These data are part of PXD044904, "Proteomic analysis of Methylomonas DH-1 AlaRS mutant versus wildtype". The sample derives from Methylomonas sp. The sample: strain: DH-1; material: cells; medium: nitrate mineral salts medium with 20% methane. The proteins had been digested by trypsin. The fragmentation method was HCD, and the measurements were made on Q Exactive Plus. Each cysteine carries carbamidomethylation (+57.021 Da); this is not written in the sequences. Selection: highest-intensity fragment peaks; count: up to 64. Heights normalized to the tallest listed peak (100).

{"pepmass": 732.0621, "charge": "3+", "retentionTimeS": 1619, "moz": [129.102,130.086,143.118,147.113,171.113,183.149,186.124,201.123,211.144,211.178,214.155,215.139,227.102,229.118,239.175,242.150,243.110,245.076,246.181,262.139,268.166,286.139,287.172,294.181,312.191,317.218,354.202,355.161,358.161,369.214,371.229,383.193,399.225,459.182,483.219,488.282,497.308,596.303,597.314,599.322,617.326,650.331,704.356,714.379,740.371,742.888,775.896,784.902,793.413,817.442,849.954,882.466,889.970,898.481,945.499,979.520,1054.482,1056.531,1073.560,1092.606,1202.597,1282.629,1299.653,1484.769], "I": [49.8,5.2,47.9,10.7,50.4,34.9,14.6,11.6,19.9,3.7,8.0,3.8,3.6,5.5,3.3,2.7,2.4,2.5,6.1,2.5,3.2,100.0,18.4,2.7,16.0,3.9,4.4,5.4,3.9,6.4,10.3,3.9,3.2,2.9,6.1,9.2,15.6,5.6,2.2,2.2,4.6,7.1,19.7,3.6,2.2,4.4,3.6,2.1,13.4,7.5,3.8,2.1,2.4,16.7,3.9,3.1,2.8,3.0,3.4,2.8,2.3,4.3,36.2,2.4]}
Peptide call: GLDLPITGKPEQQISEGNAVK (0.99)
Modifications: none; Elemental formula: C95H160N26O33; Theoretical neutral mass: 2193.1641 Da; Explained intensity: 93%; Order not fixed by the main ion series: G1-L2
Peak annotations: y_1-H2O 129.10, y_1-NH3 130.09, a_2 143.12, y_1 147.11, b_2 171.11, int(LP-CO) 183.15, int(GK) 186.12, int(IS) 201.12, int(LP) 211.14, int(QI-CO) 214.16, int(IT) 215.14, int(PE) 227.10, int(LD) 229.12, int(QI) 242.15, int(GNA) 243.11, y_2 246.18, b_3 286.14, int(TGK) 287.17, int(PIT-H2O) 294.18, int(PIT) 312.19, y_3 317.22, int(PEQ) 355.16, int(PITG) 369.21, a_4 371.23, b_4 399.23, int(PEQQ) 483.22, y_5 488.28, int(PITGK) 497.31, int(PEQQI) 596.30, y_6 617.33, y_12++ 650.33, y_7 704.36, y_13++ 714.38, y_14++ 742.89, y_15-NH3++ 784.90, y_15++ 793.41, y_8 817.44, y_16++ 849.95, b_17++ 882.47, y_17-NH3++ 889.97, y_17++ 898.48, y_9 945.50, y_10-NH3 1056.53, y_10 1073.56, y_11 1202.60, y_12-NH3 1282.63, y_12 1299.65, y_14 1484.77